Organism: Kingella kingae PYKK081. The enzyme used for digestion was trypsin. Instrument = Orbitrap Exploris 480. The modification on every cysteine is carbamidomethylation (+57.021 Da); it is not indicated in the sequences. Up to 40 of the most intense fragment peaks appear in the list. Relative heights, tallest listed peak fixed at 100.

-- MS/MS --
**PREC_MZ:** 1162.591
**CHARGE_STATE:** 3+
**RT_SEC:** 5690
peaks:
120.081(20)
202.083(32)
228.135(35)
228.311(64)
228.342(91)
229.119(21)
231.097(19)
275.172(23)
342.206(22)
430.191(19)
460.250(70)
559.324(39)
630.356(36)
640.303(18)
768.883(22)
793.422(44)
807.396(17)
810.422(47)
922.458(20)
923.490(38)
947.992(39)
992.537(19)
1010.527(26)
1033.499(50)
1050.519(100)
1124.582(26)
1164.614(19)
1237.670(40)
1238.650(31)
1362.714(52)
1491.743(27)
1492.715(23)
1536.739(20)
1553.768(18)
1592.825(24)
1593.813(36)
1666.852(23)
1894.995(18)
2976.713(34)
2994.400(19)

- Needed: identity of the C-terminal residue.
  K (lysine).

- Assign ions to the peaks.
  * 1050.519 = y9
* 460.250 = y4
* 1362.714 = y12
* 1033.499 = y9-NH3
* 810.422 = b7
* 793.422 = y7
* 1237.670 = b11
* 559.324 = y5
* 923.490 = b8
* 630.356 = y6
* 228.135 = NL internal
* 202.083 = SN internal
* 1491.743 = y13
* 1124.582 = b10
* 1010.527 = b9
* 275.172 = y2
* 1666.852 = b15
* 768.883 = b14-NH3^2
* 342.206 = b3
* 229.119 = b2
* 922.458 = y8
* 1536.739 = b14-NH3
* 992.537 = b9-H2O
* 231.097 = TE internal
* 430.191 = LNSD internal
* 1553.768 = b14

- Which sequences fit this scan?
  DLLIAHM(+15.99)LSNLNSDINITEAQIQEYAVNAQK (near certain, 98%)